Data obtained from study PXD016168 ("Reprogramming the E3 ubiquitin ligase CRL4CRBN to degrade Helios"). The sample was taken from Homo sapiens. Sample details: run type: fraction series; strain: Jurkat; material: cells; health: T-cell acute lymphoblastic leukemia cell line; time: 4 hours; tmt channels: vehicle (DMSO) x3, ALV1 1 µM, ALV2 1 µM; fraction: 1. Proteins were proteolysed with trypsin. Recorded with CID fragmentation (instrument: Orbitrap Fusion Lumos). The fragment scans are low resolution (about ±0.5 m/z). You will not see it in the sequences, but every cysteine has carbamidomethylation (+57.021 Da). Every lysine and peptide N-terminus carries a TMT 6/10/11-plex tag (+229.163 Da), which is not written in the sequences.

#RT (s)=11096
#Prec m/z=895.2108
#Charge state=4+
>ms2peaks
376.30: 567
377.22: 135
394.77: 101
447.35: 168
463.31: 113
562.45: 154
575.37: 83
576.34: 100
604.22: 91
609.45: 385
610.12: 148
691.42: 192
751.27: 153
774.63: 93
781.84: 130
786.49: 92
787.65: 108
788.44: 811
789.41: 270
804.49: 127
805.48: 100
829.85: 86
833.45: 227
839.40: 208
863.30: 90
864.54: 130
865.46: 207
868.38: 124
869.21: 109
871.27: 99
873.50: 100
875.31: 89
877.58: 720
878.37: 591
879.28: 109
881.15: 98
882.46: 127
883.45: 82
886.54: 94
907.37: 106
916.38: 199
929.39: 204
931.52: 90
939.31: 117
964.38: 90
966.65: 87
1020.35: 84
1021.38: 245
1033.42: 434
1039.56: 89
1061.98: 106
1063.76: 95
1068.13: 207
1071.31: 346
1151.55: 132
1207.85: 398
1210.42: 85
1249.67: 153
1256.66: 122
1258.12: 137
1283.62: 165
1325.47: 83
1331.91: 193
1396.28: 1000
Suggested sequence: AGEMELKPFNGEDYTCITFQPDLSK
Certainty: 99%
PTMs: only the fixed ones
Molecular formula: C151[13C]12H252N33[15N]3O49S2
Calculated mass: 3576.8089 Da
Intensity explained: 35%
Bond coverage: 13 of 24
Source protein: DNA topoisomerase 2-alpha (TOP2A, P11388)
Location: 201-225
Organism: Homo sapiens
Stretches of unproven order: A1-K7, P8-D13
Assignments: 376.30 -> y1, 377.22 -> y1 iso1, 394.77 -> y5 2+, 463.31 -> y2, 576.34 -> y3, 609.45 -> b7 2+, 691.42 -> y4, 788.44 -> y5, 789.41 -> y5 iso1, 916.38 -> y6, 939.31 -> b13 2+, 1020.35 -> b14 2+, 1063.76 -> y7, 1071.31 -> b15 2+, 1151.55 -> b16 2+, 1207.85 -> b17 2+, 1258.12 -> b18 2+, 1331.91 -> b19 2+